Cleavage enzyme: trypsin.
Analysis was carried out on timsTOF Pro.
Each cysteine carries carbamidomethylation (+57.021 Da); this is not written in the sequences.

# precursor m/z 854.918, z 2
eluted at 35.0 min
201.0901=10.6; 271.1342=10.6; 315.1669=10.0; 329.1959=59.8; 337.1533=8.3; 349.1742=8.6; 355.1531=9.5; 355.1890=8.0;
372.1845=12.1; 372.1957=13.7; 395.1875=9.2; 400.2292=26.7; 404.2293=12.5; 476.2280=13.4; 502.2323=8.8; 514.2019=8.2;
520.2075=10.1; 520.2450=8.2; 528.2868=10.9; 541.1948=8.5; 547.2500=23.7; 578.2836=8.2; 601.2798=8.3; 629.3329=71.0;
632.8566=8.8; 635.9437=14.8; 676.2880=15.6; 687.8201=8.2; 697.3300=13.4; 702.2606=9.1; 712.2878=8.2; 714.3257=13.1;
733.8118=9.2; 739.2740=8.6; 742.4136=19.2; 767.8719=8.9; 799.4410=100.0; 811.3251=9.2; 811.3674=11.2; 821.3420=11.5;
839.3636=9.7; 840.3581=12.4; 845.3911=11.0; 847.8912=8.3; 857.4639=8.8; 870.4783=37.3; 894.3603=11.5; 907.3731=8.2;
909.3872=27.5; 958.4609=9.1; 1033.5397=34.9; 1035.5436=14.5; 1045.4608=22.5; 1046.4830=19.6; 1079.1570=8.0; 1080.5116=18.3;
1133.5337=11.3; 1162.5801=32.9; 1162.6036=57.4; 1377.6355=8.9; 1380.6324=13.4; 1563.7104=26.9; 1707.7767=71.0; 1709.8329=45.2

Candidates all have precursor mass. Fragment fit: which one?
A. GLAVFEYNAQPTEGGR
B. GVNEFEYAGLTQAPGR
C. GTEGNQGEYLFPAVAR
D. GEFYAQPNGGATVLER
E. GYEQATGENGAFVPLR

B
Matched b and y ions by option: 0 for A, 14 for B, 0 for C, 0 for D and 0 for E.

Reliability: almost certain, 99%
Identified fragments:
| m/z | ion |
|---|---|
| 329.1959 | y_3 |
| 400.2292 | y_4 |
| 528.2868 | y_5 |
| 547.2500 | b_5 |
| 629.3329 | y_6 |
| 676.2880 | b_6 |
| 742.4136 | y_7 |
| 767.8719 | y_14-H2O++ |
| 799.4410 | y_8 |
| 821.3420 | b_7-H2O |
| 839.3636 | b_7 |
| 870.4783 | y_9 |
| 1033.5397 | y_10 |
| 1080.5116 | b_10 |
| 1162.5801 | y_11 |
| 1380.6324 | b_13 |
Likely co-fragmented peptide: GSLGGGFSSGGFSGGSFSR [z=2] - b_4 315.1669, b_5 372.1845, y_11 1045.4608, y_17 1563.7104